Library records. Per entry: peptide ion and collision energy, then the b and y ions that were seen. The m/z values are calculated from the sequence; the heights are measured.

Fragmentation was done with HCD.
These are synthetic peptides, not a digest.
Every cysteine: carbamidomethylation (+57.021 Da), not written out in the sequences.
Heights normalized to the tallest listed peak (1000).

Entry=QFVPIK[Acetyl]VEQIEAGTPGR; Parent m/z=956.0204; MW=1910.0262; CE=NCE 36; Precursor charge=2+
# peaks
175.119:170 y1
276.134:330 b2
329.193:250 y3
375.203:300 b3
487.262:140 y5
558.299:270 y6
687.342:160 y7
800.426:140 y8
928.485:200 y9
1057.527:480 y10
1156.596:440 y11
1326.701:350 y12
1439.785:50 y13
1536.838:1000 y14
1635.906:50 y15

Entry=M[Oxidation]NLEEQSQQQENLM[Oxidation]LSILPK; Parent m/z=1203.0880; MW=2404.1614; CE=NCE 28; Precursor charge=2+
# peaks
147.113:40 y1
244.166:1000 y2
262.086:290 b2
357.250:590 y3
375.170:420 b3
470.334:60 y4
504.212:310 b4
557.366:330 y5
633.255:170 b5
670.450:180 y6
761.313:200 b6
817.485:160 y7
848.345:50 b7
930.569:40 y8
976.404:50 b8
1044.612:140 y9
1104.463:50 b9
1173.655:110 y10
1301.713:190 y11
1429.772:120 y12
1557.830:50 y13
1644.863:110 y14

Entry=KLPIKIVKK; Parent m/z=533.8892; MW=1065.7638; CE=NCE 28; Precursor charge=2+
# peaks
147.113:100 y1
242.186:220 b2
275.208:30 y2
339.239:30 b3
374.276:10 y3
413.300:510 y7 2+
452.323:70 b4
460.836:40 b8 2+
469.842:110 y8 2+
487.360:20 y4
615.455:60 y5
792.571:50 b7
825.592:1000 y7
920.666:50 b8
938.676:150 y8

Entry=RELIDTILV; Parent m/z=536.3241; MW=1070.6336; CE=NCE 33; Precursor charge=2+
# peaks
118.086:100 y1
231.170:350 y2
364.701:40 b6 2+
399.235:20 b3
512.319:60 b4
627.346:290 b5
728.394:820 b6
841.478:1000 b7
954.562:170 b8

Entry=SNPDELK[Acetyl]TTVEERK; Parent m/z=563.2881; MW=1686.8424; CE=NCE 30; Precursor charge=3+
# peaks
147.113:20 y1
202.082:230 b2
303.214:40 y2
381.211:10 y6 2+
431.735:20 y7 2+
432.257:50 y3
516.788:50 y8 2+
561.299:90 y4
573.330:60 y9 2+
637.851:100 y10 2+
660.367:70 y5
695.365:160 y11 2+
743.891:1000 y12 2+
761.415:90 y6
862.463:160 y7
1032.568:60 y8
1145.652:30 y9